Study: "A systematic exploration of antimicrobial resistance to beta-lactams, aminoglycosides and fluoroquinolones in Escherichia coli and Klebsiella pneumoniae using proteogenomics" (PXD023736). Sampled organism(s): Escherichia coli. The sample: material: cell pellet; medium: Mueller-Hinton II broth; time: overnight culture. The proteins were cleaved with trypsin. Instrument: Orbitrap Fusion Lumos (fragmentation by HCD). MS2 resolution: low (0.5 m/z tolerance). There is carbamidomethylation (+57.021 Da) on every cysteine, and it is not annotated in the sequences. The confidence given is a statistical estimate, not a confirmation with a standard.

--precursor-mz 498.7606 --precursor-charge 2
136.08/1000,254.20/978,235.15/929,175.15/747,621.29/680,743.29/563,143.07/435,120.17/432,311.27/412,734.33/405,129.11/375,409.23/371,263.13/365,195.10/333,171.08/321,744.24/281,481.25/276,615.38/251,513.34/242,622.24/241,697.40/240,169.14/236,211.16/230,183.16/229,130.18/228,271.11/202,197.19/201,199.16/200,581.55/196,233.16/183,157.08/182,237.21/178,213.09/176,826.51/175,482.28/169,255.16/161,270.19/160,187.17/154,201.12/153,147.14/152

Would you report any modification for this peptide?
Modifications to report: none.

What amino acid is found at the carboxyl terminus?
Arginine (R).

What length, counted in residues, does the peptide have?
A total of 8 residues.

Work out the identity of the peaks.
157.08: y1-H2O
175.15: y1
235.15: a2
263.13: b2
311.27: y5++
409.23: y3
621.29: y5
622.24: y5 13C
734.33: y6

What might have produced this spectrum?
YVLPDYAR, 0.98

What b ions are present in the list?
b2.